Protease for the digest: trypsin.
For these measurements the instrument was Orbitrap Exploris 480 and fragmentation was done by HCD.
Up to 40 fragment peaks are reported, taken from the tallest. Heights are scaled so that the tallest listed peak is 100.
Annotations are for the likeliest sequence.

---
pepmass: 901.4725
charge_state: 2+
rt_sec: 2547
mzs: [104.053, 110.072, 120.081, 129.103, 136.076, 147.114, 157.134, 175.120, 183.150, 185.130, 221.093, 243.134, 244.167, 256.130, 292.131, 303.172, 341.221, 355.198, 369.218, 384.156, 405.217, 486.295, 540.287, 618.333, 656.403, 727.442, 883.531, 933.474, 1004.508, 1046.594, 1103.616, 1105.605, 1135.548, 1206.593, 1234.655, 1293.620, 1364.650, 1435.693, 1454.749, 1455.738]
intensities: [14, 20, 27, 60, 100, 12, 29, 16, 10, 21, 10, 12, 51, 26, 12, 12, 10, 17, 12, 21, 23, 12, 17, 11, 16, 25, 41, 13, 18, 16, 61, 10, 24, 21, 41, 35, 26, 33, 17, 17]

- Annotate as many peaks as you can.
  y1 at 147.114, y2 at 244.167, y4 at 486.295, y6 at 656.403, y7 at 727.442, y9 at 883.531, y10 at 1046.594, y11 at 1103.616, y12 at 1234.655, y14 at 1454.749, b2 at 185.130, b4 at 405.217, y1-H2O at 129.103, y3-H2O at 355.198, a2 at 157.134, internal-YG at 221.093, internal-LE at 243.134, internal-VAGL at 341.221, internal-YGY at 384.156, immonium M at 104.053, immonium Y at 136.076

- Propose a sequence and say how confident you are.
  ALYGYMGYGVAGLLEPK
Match confidence: 0.99
Likely also present: SPAIAASAMATVDELSGGR (2+, m/z 902.45): y1 at 175.120, b3 at 256.130, b4 at 369.218, y9 at 933.474, y10 at 1004.508, y11 at 1135.548, y12 at 1206.593, y13 at 1293.620, y14 at 1364.650, y15 at 1435.693